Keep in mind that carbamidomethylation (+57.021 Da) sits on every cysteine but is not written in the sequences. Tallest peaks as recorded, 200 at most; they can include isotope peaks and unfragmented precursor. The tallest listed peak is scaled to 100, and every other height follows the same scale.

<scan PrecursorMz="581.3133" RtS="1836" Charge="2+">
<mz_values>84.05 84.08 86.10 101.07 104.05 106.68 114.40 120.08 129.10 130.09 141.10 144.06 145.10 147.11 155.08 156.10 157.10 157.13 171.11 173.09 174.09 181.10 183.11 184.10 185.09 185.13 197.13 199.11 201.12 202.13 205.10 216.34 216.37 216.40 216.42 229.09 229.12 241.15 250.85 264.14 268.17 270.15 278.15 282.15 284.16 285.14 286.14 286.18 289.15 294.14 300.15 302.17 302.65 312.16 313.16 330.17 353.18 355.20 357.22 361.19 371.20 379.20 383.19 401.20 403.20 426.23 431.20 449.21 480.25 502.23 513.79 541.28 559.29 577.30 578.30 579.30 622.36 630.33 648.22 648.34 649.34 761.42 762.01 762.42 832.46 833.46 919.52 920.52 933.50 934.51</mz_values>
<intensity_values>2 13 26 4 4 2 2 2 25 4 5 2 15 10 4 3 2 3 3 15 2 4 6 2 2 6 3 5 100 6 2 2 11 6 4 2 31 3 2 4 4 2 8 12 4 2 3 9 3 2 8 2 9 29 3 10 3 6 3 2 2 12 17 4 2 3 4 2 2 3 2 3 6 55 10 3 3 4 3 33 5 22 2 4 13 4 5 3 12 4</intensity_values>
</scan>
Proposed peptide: DLTALAPTTMK, probability 99%
Elemental formula: C50H88N12O17S
Calculated mass: 1160.6111 Da
Matched intensity: 81%
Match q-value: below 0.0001
Precursor neutral mass: 1160.612 Da
Identified fragments:
imm K-NH3: 84.08
imm L/I: 86.10
imm M: 104.05
y1-H2O+: 129.10
y1-NH3+: 130.09
int(TA-CO): 145.10
y1+: 147.11
int(TA-H2O): 155.08
int(AL-CO): 157.13
int(PT-CO): 171.11
int(TA): 173.09
int(TA) isotope: 174.09
int(PT-H2O): 181.10
int(AL): 185.13
int(PT): 199.11
a2+: 201.12
a2+ isotope: 202.13
b2+: 229.12
int(LTA-H2O): 268.17
int(APT): 270.15
y2+: 278.15
int(PTT-H2O): 282.15
int(LTA): 286.18
y5++: 289.15
int(PTT): 300.15
a3+: 302.17
b3-H2O+: 312.16
b3-H2O+ isotope: 313.16
b3+: 330.17
int(TALA): 357.22
y3-H2O+: 361.19
int(APTT): 371.20
y3+: 379.20
b4-H2O+: 383.19
b4+: 401.20
int(PTTM): 431.20
y4+: 480.25
y5-H2O+: 559.29
y5+: 577.30
y5+ isotope: 578.30
y6-H2O+: 630.33
y6+: 648.34
y6+ isotope: 649.34
y7+: 761.42
y8+: 832.46
y8+ isotope: 833.46
y9+: 933.50
y9+ isotope: 934.51

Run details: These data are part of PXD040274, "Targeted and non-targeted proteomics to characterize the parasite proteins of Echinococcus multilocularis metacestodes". The origin of the sample is Echinococcus multilocularis. Recorded for this sample: material: metacestode vesicle tissue; method: nanoLC C18, Q Exactive, data-dependent label-free. Digestion of the proteins employed trypsin. Precursors were fragmented using HCD.